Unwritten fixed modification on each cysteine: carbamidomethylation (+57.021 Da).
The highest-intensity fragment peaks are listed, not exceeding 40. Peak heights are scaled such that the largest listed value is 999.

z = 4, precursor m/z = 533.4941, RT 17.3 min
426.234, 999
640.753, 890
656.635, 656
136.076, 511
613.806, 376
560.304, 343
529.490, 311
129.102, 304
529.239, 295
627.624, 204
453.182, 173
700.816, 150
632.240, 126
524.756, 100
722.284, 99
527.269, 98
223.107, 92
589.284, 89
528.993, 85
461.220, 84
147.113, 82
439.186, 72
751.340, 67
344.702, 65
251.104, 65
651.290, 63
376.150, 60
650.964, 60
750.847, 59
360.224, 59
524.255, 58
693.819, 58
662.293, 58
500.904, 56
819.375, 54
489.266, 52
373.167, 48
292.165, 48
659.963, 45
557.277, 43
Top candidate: YSDKHNCPYDYKAEAAAK (almost certain, 99%)
Modifications: only the fixed ones
Chemical formula: C93H135N25O31S
Theoretical neutral mass: 2129.9477 Da
Precursor mass error: -0.2 ppm
Explained intensity: 87%
Cleavages seen: 13 of 17
Residues whose order the peaks leave open: P8-D10
Ion assignments:
ion	m/z
y1	147.113
y4	360.224
y5	489.266
y6	560.304
y7 2+	344.702
y8 2+	426.234
y11 2+	613.806
y12 2+	693.819
y13 2+	750.847
y14 2+	819.375
y15 3+	589.284
y16 3+	627.624
y17 3+	656.635
b2	251.104
b6 2+	373.167
b7 2+	453.182
b10 2+	640.753
b11 2+	722.284
b17 3+	662.293
y1-H2O	129.102
b10-NH3 2+	632.240
a2	223.107
p-H2O 4+	528.993
p-NH3 4+	529.239
internal YK	292.165
internal PYD	376.150
imm(Y)	136.076
p-NH3 4+ isotope	529.490

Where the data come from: The sample: run type: standard. The spectra were recorded with HCD fragmentation. Sample: chemically synthesised peptides.